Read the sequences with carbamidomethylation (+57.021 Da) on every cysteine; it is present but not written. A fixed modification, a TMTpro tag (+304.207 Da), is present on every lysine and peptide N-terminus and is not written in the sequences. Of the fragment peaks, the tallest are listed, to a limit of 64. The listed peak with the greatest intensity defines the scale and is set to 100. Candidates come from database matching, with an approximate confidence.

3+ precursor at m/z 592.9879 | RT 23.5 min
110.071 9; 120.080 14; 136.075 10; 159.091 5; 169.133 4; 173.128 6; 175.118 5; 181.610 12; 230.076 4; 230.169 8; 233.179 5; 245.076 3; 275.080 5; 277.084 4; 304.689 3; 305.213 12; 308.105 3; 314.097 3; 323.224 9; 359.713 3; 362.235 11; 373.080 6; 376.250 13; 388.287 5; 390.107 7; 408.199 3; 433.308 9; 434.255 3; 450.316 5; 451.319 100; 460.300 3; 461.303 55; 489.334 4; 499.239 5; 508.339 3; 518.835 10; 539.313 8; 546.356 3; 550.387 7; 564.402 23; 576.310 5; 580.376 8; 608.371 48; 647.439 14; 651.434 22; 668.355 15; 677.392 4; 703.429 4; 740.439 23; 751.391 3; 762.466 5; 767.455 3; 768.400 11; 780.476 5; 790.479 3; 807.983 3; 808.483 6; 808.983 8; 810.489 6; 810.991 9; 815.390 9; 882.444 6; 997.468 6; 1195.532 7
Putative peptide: GVFCNDESIK (0.99)
Chemical formula: C65[13C]14H127N15[15N]4O24S
Mass error: +2.6 ppm
Backbone bonds with an ion: 9 of 9
Organism: Homo sapiens
Residues the ladder does not order: none
Peaks accounted for: 120.080 is imm(F); 230.076 is int(ND); 245.076 is int(DE); 275.080 is int(CN); 305.213 is cleaved tag; 308.105 is int(FC); 362.235 is b1; 390.107 is int(CND); 433.308 is a2; 451.319 is y1; 461.303 is b2; 564.402 is y2; 580.376 is a3; 608.371 is b3; 651.434 is y3; 762.466 is y4-18; 768.400 is b4; 780.476 is y4; 882.444 is b5; 997.468 is b6; 1195.532 is b8-18

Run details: Source species: Homo sapiens. Experimental condition: material: Merkel cell carcinoma cells. Proteolysis was carried out with trypsin. Instrument: Orbitrap Eclipse, HCD.